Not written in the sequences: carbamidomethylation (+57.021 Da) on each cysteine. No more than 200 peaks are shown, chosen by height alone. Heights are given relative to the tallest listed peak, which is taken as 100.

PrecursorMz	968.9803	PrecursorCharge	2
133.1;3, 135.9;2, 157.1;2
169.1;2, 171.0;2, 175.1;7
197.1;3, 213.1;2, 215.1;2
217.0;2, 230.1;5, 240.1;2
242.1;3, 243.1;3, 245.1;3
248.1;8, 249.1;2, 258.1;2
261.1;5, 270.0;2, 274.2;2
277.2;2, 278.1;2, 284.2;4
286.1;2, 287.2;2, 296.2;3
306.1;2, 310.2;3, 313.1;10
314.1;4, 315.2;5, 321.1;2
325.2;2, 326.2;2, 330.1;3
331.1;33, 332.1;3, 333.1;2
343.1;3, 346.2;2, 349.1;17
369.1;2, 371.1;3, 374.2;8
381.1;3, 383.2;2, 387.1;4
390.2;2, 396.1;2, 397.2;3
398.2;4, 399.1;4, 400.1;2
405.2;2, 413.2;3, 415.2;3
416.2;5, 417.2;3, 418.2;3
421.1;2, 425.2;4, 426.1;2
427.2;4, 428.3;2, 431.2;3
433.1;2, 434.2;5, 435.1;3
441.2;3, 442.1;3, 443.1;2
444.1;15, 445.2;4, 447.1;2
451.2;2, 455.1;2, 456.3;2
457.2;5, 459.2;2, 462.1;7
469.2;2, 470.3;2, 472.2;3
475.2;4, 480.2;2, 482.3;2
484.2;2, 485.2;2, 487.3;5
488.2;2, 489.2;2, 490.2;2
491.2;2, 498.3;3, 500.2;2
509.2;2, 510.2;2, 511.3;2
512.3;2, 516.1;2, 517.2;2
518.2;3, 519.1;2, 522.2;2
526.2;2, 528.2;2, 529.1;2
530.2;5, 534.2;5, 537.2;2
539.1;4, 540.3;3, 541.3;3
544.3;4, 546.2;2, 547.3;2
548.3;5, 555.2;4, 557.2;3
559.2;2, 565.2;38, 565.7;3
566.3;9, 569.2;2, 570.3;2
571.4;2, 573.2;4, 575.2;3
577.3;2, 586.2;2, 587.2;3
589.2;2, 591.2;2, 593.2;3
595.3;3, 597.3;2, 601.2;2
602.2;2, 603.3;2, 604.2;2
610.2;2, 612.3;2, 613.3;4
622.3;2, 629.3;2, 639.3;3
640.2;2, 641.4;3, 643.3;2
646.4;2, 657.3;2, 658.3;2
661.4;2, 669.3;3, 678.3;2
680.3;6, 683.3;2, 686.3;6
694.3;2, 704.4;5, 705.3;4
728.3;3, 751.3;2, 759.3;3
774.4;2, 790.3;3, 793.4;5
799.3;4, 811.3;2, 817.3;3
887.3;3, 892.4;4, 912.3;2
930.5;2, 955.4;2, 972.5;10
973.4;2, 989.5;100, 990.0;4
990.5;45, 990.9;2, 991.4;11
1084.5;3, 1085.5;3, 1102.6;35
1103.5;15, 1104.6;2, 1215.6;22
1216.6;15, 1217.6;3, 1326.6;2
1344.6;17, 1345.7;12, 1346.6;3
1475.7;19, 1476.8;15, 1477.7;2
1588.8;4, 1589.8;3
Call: CSTIMELLPVIDNFER, probability 0.99
Precursor mass error: +1.4 ppm | Intensity explained: 46% | Backbone bonds with an ion: 13 of 15 | Source protein: Protein GrpE (grpE, Q114R5) | Species: Trichodesmium erythraeum
Marked peaks:
175.1  y1
451.2  y3
565.2  y4
680.3  y5
793.4  y6
892.4  y7
989.5  y8
1102.6  y9
1215.6  y10
1344.6  y11
1475.7  y12
1588.8  y13
248.1  b2
349.1  b3
462.1  b4
593.2  b5
547.3  y4-H2O
972.5  y8-NH3
1085.5  y9-NH3
230.1  b2-H2O
331.1  b3-H2O
444.1  b4-H2O
575.2  b5-H2O
817.3  b7-H2O
445.2  b4-H2O isotope
973.4  y8-NH3 isotope
1103.5  y9 isotope
1216.6  y10 isotope
1345.7  y11 isotope
1476.8  y12 isotope
1589.8  y13 isotope

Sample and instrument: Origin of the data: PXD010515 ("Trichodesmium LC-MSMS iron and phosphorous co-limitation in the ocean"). The biological material was derived from Trichodesmium erythraeum IMS101. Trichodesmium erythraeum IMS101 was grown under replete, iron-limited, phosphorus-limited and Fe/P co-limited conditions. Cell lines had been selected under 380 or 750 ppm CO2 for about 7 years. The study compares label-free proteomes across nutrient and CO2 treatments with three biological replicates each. Experimental condition: strain: IMS101. Protease: trypsin. MS used: Orbitrap Fusion. Fragment m/z values are accurate only to about 0.5.